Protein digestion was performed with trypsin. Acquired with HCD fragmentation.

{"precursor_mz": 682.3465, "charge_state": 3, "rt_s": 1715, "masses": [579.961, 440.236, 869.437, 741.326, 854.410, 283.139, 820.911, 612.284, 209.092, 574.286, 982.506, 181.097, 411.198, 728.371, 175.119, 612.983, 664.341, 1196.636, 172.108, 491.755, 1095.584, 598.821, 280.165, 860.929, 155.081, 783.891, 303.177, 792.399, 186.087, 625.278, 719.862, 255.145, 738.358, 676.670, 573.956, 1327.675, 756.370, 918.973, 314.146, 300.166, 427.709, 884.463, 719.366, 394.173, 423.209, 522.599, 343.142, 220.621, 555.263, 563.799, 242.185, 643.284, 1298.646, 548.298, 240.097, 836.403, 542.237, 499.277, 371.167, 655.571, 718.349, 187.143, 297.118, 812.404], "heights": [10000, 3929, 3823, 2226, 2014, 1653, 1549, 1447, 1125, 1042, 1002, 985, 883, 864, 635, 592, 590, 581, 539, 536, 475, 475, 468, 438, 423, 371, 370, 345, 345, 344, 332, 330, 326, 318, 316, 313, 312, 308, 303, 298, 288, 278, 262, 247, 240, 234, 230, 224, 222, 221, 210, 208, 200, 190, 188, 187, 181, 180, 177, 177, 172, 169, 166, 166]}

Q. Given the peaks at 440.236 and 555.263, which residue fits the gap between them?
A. The gap amounts to 115.027; the matching residue is aspartate (D) at residue mass 115.027.

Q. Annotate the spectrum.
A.
155.08 PG internal
175.12 y1
181.10 a2
186.09 GQ internal
209.09 b2
220.62 y4++
242.19 LK internal
280.17 a3
283.14 PGQ internal
303.18 y3
314.15 GQQ internal
371.17 y7++
411.20 PGQQ internal
423.21 y4-NH3
427.71 y8++
440.24 y4
491.76 y9++
542.24 PGQQM internal
548.30 y10++
555.26 y5
579.96 y16+++
598.82 y11++
612.28 y6
612.98 y17+++
643.28 PGQQMT internal
664.34 y12++
676.67 prec-NH3+++
718.35 b7
719.37 y13-H2O++
719.86 y13-NH3++
728.37 y13++
741.33 y7
783.89 y14-NH3++
792.40 y14++
812.40 y15-NH3++
820.91 y15++
836.40 y8-H2O
854.41 y8
860.93 y16-NH3++
869.44 y16++
918.97 y17++
982.51 y9
1095.58 y10
1196.64 y11
1327.68 y12

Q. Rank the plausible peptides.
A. [Gln->pyro-Glu]-QPVPGQQMTLKIEGDHGAR (high, 99%)